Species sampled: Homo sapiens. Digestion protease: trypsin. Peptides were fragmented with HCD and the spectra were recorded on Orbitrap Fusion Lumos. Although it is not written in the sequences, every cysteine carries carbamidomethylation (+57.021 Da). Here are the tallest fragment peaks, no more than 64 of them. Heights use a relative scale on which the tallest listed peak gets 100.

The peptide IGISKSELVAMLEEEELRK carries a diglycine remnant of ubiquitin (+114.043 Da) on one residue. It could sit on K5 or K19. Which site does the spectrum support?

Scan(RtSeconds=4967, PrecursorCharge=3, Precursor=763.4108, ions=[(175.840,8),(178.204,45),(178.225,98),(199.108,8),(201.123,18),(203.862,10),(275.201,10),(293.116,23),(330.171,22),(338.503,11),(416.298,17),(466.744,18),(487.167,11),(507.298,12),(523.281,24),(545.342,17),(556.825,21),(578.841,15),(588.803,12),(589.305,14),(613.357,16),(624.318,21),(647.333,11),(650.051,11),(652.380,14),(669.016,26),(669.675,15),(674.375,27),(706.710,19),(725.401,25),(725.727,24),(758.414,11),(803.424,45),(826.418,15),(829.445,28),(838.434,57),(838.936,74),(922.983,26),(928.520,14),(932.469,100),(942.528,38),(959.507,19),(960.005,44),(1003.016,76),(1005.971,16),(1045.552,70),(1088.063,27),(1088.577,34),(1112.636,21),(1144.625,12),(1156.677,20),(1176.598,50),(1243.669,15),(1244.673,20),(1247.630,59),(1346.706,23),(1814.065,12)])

The residue carrying it is K5: IGISK[GG]SELVAMLEEEELRK. The assignment to K5 agrees with y7 at 932.469, y8 at 1045.552 and y10 at 1247.630, while the assignment to K19 does not.

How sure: 0.99
Fragment matches: 201.123: IS internal, 416.298: y3, 466.744: y7^2+, 523.281: y8^2+, 545.342: y4, 556.825: b10^2+, 588.803: y9^2+, 589.305: y9^2+ isotope, 613.357: b5, 624.318: y10^2+, 669.016: y16^3+, 674.375: y5, 706.710: y17^3+, 803.424: y6, 829.445: b7, 838.434: y14^2+, 838.936: y14^2+ isotope, 932.469: y7, 942.528: b8, 959.507: y15^2+, 960.005: y15^2+ isotope, 1003.016: y16^2+, 1045.552: y8, 1088.063: y18^2+, 1112.636: b10, 1176.598: y9, 1243.669: b11, 1244.673: b11 isotope, 1247.630: y10, 1346.706: y11